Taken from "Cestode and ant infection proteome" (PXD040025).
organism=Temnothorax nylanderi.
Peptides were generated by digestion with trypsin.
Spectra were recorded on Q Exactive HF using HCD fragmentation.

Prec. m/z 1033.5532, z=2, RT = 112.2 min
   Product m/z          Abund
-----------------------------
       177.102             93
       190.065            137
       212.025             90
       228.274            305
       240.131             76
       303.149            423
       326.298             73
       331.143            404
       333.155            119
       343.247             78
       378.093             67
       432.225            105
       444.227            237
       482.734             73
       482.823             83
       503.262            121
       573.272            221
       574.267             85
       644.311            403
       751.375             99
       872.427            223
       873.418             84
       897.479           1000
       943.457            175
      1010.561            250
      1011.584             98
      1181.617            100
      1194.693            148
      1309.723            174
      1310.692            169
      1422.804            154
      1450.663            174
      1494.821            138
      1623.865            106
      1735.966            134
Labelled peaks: {"y8": 897.479, "y9": 1010.561, "y11": 1194.693, "y12": 1309.723, "y13": 1422.804, "y16": 1735.966, "b2": 331.143, "b3": 444.227, "b4": 573.272, "b5": 644.311, "b7": 872.427, "b8": 943.457, "a1": 190.065, "a2": 303.149}
Candidate peptides:
1) (cam)-C(cam)LIEALDAILPPSRPTDK	fair, 75%
Neutral mass: 2065.092 Da